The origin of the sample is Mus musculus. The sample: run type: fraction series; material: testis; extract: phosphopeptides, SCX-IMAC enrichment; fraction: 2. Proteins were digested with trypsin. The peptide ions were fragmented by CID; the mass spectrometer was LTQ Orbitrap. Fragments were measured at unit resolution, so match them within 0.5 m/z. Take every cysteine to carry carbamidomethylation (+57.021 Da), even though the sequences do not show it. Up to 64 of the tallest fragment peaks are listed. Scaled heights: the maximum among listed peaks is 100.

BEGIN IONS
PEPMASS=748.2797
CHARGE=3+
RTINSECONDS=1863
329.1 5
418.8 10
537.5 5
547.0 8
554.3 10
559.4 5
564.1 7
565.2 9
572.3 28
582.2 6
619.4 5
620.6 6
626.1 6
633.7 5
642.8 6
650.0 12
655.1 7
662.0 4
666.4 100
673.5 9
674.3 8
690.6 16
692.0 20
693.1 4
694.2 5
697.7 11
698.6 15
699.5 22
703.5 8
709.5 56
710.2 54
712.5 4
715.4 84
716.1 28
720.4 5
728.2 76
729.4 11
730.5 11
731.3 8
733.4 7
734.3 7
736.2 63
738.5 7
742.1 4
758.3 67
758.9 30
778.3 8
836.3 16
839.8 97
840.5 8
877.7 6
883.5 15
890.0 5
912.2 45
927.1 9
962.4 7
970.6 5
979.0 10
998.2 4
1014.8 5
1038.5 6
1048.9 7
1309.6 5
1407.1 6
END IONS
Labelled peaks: 572.3 -> y6, 418.8 -> y8++, 537.5 -> y10++, 666.4 -> y12++, 758.3 -> y14++, 839.8 -> y15++, 883.5 -> y16++, 927.1 -> y17++, 970.6 -> y18++, 565.2 -> b6, 728.2 -> b7, 912.2 -> b9, 620.6 -> b12++, 1048.9 -> b20++, 554.3 -> y6-H2O, 738.5 -> y8-H3PO4, 979.0 -> y19-H3PO4++, 1309.6 -> b13-H3PO4, 709.5 -> y13++ or y14-H3PO4++, 836.3 -> y8 or b15++, 715.4 -> precursor-H3PO4+++, 729.4 -> b7 13C
Leading candidate: STDSSSYPSPCAS[Phospho]PS[Phospho]PPSSGK
Assignment confidence: 0.95
PTMs: phosphorylation on S13 and phosphorylation on S15 | Elemental formula: C85H133N23O42P2S | Backbone bonds with an ion: 11 of 20 | Species: Mus musculus